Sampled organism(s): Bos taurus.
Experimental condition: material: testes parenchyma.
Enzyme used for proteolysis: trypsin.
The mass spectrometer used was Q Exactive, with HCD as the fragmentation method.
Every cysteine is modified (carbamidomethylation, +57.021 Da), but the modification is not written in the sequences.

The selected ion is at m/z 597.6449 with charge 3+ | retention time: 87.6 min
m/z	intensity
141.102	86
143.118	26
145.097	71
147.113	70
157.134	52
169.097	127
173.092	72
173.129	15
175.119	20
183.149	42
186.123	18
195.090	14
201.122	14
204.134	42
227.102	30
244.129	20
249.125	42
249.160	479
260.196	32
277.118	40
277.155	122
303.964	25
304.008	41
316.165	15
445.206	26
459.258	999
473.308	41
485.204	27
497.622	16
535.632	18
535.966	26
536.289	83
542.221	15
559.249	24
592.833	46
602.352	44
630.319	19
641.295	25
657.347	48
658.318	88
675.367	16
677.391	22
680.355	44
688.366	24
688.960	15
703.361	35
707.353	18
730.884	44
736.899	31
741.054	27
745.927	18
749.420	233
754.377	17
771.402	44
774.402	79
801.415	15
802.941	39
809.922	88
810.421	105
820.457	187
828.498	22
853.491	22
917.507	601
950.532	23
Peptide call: TAASFELPALDGRWTR
Match probability: 90%
Close rivals: nothing close
Formula: C80H123N23O24
Calculated monoisotopic mass: 1789.9111 Da
Mass error: +1.0 ppm
Share of listed intensity explained: 15%
Bonds covered: 8 of 15
Source protein: Collagen type XVIII alpha 1 chain (COL18A1, F1N6W9)
Position in protein: 582-597
Neutral mass: 1789.913 Da
Fragment assignments: y1 at 175.12; y5 at 675.37; y9^2 at 536.29; y10^2 at 592.83; y11^2 at 657.35; y12^2 at 730.88; y13^2 at 774.40; y14^2 at 809.92; b2 at 173.09; b3 at 244.13; y14-17^2 at 801.42; a2 at 145.10; y14^2 13C at 810.42
Probably co-isolated: YLPAFENVLK (2+, m/z 597.33): y1 at 147.11; y2 at 260.20; b2 at 277.16; y4 at 473.31; y5 at 602.35; y6 at 749.42; y7 at 820.46; y8 at 917.51